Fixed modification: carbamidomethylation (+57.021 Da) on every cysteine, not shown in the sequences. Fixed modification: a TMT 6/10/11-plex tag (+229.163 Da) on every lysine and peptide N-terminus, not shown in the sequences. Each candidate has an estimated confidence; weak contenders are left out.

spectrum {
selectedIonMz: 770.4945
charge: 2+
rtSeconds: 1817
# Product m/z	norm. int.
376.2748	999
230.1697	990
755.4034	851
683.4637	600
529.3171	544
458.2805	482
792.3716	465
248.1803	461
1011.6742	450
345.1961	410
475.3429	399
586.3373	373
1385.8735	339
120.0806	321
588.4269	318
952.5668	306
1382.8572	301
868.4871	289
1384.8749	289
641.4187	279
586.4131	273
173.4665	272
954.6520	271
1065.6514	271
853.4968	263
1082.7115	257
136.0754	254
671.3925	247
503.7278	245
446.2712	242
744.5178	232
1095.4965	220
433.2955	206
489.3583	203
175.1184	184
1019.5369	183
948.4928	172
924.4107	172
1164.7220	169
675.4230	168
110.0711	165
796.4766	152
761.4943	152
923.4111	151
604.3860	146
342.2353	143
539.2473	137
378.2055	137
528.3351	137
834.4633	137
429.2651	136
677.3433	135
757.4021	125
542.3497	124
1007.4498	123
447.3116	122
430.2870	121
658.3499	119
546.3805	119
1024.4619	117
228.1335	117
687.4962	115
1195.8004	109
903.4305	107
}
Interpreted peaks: 376.2748 y1 +K; 475.3429 y2 +V; 588.4269 y3 +I; 687.4962 y4 +V; 744.5178 y5 +G; 954.6520 y7 +PL; 1011.6742 y8 +G; 1082.7115 y9 +A; 1195.8004 y10 +L; 345.1961 b1 +D; 458.2805 b2 +L; 529.3171 b3 +A; 586.3373 b4 +G; 796.4766 b6 +PL; 853.4968 b7 +G; 952.5668 b8 +V; 1065.6514 b9 +I; 1164.7220 b10 +V; 430.2870 a2; 761.4943 p-H2O++; 230.1697 cleaved tag
Top candidate: DLAGPLGVIVK [very strong, 99%]
Modifications: only the fixed ones | Calculated monoisotopic mass: 1538.9802 Da | Backbone bonds with an ion: 9 of 10 | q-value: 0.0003 | Protein's organism: Chaetomium thermophilum | Order not fixed by the main ion series: P5-L6

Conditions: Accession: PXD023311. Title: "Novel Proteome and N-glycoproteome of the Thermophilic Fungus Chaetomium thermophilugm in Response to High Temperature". Sample organism: Thermochaetoides thermophila. The sample: strain: CGMCC 3.17990; material: mycelium; medium: CCM medium; time: 3 days growth; temperature: 30, 50 and 55 °C mixed in one TMT set; fraction: 17. Digest: trypsin. Spectra were acquired by HCD fragmentation; the instrument was Q Exactive Plus.